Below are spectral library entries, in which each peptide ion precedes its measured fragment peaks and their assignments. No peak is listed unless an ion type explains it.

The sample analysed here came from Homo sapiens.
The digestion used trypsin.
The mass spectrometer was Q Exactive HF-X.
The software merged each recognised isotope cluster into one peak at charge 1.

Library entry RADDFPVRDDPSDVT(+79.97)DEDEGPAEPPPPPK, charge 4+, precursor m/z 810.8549
245.076	159	internal DE
298.139	95	internal PAE
341.220	163	y3
438.271	413	y4
458.199	211	b4
535.326	190	y5
632.378	999	y6
761.413	98	y7
793.357	222	b14^2
929.508	470	y9
956.915	132	b17-H3PO4^2
986.538	190	y10
1078.959	141	b19-H3PO4^2
1187.545	473	b10
1371.623	106	b12
1486.651	454	b13
1668.750	107	b15-H3PO4
1783.786	237	b16-H3PO4
1881.777	111	b16
1912.850	143	b17-H3PO4
2027.850	633	b18-H3PO4
2213.917	613	b20-H3PO4
2311.905	248	b20
Certainty: firm, 98%

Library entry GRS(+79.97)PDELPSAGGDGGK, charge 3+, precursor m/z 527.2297
261.155	132	y3
283.151	46	b3-H3PO4
381.128	60	b3
485.200	97	internal PSAGGD
490.225	188	y6
561.263	252	y7
593.206	127	b5
624.274	208	b6-H3PO4
648.298	404	y8
694.251	100	a6
722.251	479	b6
737.357	145	b7-H3PO4
745.349	999	y9
807.340	97	a7
835.332	263	b7
Certainty: firm, 99%

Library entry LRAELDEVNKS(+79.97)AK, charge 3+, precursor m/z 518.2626
201.124	129	y2-NH3
287.171	215	y3-H3PO4
470.275	445	b4
529.308	271	y5-H3PO4
583.357	284	b5
698.380	995	b6
827.428	999	b7
Certainty: firm, 99%